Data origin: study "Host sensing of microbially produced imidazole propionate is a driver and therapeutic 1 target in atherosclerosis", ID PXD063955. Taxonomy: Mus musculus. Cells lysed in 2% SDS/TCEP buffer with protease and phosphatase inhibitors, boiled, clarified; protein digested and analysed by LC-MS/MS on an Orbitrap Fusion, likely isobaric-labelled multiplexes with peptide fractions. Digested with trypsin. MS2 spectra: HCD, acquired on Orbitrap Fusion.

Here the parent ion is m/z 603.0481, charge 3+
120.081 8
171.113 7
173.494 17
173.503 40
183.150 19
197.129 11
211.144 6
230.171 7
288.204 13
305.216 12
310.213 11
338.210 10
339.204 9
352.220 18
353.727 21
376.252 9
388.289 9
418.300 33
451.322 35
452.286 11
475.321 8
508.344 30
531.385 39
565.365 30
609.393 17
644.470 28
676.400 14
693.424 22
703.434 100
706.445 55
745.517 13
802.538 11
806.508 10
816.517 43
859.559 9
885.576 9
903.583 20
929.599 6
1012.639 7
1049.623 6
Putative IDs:
1. (tmtpro)-AVEVLLTAPTGK(tmtpro)	99%
Calculated monoisotopic mass: 1806.1112 Da
Mass error: +6.2 ppm
Backbone bonds with an ion: 9 of 11
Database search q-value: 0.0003
From protein: DNA helicase B (Helb, Q6NVF4)
Observed mass: 1806.122 Da
Ions assigned: 451.322 y1 +K(tmtpro), 508.344 y2 +G, 609.393 y3 +T, 706.445 y4 +P, 353.727 y4++, 376.252 b1 +(tmtpro)-A, 475.321 b2 +V, 703.434 b4 +EV, 816.517 b5 +L, 929.599 b6 +L, 1012.639 b7-H2O, 305.216 intact tag
Another precursor seems to contribute: (tmtpro)-ILLTGTPLQNK(tmtpro), charge 3, m/z 602.72; its peaks: 531.385 b2, 565.365 y2, 644.470 b3, 693.424 y3, 745.517 b4, 802.538 b5, 806.508 y4, 903.583 b6